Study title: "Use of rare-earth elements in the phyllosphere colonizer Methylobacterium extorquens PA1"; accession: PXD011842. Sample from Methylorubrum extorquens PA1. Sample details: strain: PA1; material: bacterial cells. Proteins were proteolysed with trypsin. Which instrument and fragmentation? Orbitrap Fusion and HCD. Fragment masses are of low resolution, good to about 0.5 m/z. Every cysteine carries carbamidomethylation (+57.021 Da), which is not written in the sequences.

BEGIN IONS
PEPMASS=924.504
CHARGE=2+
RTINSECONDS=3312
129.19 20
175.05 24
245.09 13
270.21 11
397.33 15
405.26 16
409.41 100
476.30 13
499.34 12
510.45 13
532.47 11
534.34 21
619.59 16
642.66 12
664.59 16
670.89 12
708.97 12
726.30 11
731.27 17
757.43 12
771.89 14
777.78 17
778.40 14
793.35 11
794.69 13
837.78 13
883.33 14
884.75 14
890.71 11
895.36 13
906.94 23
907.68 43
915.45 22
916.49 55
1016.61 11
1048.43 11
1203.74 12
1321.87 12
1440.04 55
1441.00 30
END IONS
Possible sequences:
#1 VLLALTQGGVSREDAYR (prob. 90%)
Elemental formula: C80H134N24O26 | Theoretical neutral mass: 1846.9901 Da | Share of listed intensity explained: 37% | Backbone bonds with an ion: 5 of 16 | Observed mass: 1846.993 Da
Annotated peaks: 175.05 [y1], 397.33 [b4], 409.41 [y3], 510.45 [b5], 619.59 [y11²⁺], 837.78 [b16²⁺], 915.45 [parent-H2O²⁺], 1440.04 [b14], 1441.00 [b14 isotope]